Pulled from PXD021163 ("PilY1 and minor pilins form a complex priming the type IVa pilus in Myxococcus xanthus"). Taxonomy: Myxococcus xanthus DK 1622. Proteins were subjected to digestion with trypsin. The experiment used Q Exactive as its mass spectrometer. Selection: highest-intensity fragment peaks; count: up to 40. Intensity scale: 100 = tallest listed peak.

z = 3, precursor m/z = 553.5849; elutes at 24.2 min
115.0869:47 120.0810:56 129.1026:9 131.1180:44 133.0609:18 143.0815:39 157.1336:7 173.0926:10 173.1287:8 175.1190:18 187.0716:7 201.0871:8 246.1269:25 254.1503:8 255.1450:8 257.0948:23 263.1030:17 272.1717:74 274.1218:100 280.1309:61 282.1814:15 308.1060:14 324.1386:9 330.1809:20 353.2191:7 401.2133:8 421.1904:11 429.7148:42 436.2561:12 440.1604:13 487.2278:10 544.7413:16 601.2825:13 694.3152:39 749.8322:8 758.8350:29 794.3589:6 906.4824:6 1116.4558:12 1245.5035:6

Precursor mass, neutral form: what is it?
Result 1657.733 Da; calc: (m/z − 1.00728) × 3.

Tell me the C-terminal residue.
Residue: arginine (R).

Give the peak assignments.
- a2, 115.0869
- b2, 143.0815
- AE-CO internal, 173.0926
- y1, 175.1190
- EG internal, 187.0716
- AE internal, 201.0871
- y2-NH3, 255.1450
- y2, 272.1717
- y3, 401.2133
- y6++, 429.7148
- y7++, 487.2278
- y8++, 544.7413
- y9++, 601.2825
- y11++, 694.3152
- y12-H2O++, 749.8322
- y12++, 758.8350
- y13++, 794.3589

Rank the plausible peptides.
AAEGELDDWRDEPR
How sure: confident
Runners-up: none found